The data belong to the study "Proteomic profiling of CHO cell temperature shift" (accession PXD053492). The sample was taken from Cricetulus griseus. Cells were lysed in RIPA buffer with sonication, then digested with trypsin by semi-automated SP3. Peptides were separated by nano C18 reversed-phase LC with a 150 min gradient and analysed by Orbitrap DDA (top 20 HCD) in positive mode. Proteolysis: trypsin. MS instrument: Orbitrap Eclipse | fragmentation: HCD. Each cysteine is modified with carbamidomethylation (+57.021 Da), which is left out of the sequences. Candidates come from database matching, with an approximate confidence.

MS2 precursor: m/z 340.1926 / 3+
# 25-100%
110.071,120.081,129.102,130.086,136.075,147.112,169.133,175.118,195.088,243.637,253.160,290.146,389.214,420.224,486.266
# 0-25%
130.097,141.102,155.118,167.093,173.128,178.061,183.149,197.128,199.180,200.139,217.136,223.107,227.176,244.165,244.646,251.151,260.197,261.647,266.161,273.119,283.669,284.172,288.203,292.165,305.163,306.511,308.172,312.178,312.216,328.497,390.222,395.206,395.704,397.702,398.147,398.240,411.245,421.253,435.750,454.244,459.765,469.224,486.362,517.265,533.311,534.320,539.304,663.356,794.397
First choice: YKQLPVDR (secure, 99%)
Monoisotopic mass: 1017.5607 Da
Mass error: -4.7 ppm
Matched intensity: 31%
Cleavages seen: 6 of 7
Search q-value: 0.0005
Order not shown by the fragments: Y1-K2
Labelled peaks: 175.12: y1; 290.15: y2; 389.21: y3; 486.27: y4; 243.64: y4++; 292.17: b2; 420.22: b3; 533.31: b4; 273.12: y2-NH3; 136.08: Imm-Y